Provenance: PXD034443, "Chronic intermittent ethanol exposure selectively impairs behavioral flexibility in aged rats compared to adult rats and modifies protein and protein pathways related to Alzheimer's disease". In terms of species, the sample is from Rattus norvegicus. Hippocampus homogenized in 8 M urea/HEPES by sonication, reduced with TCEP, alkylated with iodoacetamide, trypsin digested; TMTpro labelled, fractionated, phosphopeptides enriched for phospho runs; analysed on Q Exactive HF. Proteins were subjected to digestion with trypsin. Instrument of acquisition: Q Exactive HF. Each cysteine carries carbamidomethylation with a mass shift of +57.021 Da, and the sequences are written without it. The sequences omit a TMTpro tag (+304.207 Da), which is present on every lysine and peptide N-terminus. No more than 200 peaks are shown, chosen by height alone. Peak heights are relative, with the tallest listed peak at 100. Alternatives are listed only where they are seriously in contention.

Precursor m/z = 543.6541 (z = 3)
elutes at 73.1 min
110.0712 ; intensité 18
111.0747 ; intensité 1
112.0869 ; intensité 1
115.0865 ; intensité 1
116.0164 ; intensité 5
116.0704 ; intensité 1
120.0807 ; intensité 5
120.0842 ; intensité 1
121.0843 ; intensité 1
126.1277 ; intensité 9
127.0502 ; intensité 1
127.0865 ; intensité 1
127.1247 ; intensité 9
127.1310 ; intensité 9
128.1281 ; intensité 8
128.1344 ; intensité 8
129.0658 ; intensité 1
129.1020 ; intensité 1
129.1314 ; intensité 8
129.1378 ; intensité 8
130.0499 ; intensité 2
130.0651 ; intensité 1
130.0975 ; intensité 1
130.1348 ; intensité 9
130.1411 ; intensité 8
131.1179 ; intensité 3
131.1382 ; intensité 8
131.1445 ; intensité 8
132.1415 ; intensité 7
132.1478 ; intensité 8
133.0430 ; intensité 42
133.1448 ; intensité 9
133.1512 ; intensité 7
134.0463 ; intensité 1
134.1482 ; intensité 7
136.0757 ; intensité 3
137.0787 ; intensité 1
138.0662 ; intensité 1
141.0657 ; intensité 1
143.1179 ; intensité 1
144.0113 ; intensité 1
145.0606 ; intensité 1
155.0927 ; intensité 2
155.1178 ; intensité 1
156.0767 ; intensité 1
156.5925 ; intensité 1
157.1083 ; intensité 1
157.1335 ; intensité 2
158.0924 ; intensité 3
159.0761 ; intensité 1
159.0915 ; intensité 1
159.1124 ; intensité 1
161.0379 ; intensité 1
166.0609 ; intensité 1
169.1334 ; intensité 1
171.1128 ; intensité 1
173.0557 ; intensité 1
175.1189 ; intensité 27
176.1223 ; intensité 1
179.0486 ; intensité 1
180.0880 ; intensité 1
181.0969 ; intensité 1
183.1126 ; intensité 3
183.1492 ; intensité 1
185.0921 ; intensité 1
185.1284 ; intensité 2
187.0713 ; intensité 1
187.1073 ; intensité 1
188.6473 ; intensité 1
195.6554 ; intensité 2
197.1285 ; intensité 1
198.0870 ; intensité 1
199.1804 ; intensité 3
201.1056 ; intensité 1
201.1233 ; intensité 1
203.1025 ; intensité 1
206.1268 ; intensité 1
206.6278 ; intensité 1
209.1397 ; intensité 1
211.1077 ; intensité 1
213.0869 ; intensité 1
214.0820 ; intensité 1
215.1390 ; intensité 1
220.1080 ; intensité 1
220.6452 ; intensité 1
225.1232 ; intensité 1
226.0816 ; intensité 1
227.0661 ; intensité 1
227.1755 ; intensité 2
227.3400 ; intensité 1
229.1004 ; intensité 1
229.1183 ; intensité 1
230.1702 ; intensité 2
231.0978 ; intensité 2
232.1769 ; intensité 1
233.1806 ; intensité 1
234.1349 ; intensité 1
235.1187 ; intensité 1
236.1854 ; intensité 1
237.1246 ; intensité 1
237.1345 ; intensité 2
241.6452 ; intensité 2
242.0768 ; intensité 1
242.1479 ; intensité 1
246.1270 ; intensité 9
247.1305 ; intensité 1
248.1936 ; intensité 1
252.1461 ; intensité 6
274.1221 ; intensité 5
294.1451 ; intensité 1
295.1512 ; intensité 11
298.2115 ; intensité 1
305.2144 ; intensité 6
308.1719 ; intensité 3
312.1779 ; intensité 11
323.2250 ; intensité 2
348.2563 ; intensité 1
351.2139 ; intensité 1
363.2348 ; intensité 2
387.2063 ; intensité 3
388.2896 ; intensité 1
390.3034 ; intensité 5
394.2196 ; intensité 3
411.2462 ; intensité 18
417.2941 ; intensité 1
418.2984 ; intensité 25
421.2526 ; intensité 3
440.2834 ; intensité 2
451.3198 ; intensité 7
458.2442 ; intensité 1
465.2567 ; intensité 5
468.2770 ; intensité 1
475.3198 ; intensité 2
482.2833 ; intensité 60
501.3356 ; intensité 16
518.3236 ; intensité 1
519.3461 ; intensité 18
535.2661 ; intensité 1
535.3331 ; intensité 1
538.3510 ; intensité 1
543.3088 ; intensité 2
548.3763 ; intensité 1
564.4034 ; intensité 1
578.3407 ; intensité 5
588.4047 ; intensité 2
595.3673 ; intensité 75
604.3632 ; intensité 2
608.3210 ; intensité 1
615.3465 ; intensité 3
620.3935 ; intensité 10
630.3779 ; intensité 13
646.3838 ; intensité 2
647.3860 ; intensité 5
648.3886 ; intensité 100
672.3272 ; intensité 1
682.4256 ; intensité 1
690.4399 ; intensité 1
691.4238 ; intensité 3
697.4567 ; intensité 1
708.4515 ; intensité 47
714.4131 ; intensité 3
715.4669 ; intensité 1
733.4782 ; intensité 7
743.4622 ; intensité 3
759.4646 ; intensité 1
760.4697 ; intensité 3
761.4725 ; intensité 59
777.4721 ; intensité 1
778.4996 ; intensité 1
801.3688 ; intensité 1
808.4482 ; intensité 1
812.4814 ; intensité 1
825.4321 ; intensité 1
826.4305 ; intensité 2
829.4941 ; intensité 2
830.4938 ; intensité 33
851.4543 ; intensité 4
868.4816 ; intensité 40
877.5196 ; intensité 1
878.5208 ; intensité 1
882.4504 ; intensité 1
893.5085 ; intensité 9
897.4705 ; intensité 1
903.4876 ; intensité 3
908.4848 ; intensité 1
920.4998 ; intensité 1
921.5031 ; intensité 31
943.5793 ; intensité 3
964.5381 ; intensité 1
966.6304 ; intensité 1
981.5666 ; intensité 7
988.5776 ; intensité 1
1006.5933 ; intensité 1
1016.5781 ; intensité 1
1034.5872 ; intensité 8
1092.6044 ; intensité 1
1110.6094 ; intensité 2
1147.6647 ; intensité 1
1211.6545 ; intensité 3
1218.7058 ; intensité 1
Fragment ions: H immonium (110.0712) | H immonium M+1 (111.0747) | R-17 immonium (112.0869) | tag reporter (126.1277) | tag reporter (127.1247) | tag reporter (127.1310) | tag reporter (128.1281) | tag reporter (128.1344) | tag reporter (129.1314) | tag reporter (129.1378) | tag reporter (130.1348) | tag reporter (130.1411) | tag reporter (131.1382) | tag reporter (131.1445) | tag reporter (132.1415) | tag reporter (132.1478) | C(cam) immonium (133.0430) | tag reporter (133.1448) | tag reporter (133.1512) | C(cam) immonium M+1 (134.0463) | tag reporter (134.1482) | internal-AV-28 (143.1179) | y2^2 (156.5925) | y1-18 (157.1083) | internal-LA-28 (157.1335) | y1-17 (158.0924) | internal-AV (171.1128) | y1 (175.1189) | y1 M+1 (176.1223) | internal-LA (185.1284) | internal-LL-28 (199.1804) | internal-TE-28 (203.1025) | y3^2 (206.1268) | y3^2 M+1 (206.6278) | internal-VH-28 (209.1397) | internal-TE-18 (213.0869) | internal-LL (227.1755) | internal-TE (231.0978) | internal-VH (237.1345) | y4^2 (241.6452) | y4^2 M+1 (242.1479) | internal-LC-28 (246.1270) | internal-LC-28 M+1 (247.1305) | internal-LC (274.1221) | y2-17 (295.1512) | internal-LLA (298.2115) | cleaved tag (305.2144) | internal-AVH (308.1719) | y2 (312.1779) | internal-LCL (387.2063) | a1 (390.3034) | y3-17 (394.2196) | y3 (411.2462) | b1 (418.2984) | internal-LAVH (421.2526) | internal-CLLA (458.2442) | y4-17 (465.2567) | y4 (482.2833) | b2-18 (501.3356) | b2 (519.3461) | y5-17 (578.3407) | y5 (595.3673) | a3 (620.3935) | b3-18 (630.3779) | b3 (648.3886) | y6-17 (691.4238) | y6 (708.4515) | a4 (733.4782) | b4-18 (743.4622) | b4 (761.4725) | y7-17 (851.4543) | y7 (868.4816) | a5 (893.5085) | b5-18 (903.4876) | b5 (921.5031) | y8-17 (964.5381) | y8 (981.5666) | a6 (1006.5933) | b6-18 (1016.5781) | b6 (1034.5872) | y9-18 (1092.6044) | y9 (1110.6094) | b7 (1147.6647) | y10 (1211.6545) | b8 (1218.7058)
Top candidate: ITELCLLAVHR (prob. 0.99)
Mods: only the fixed ones; Calculated monoisotopic mass: 1627.9404 Da; Explained intensity: 84%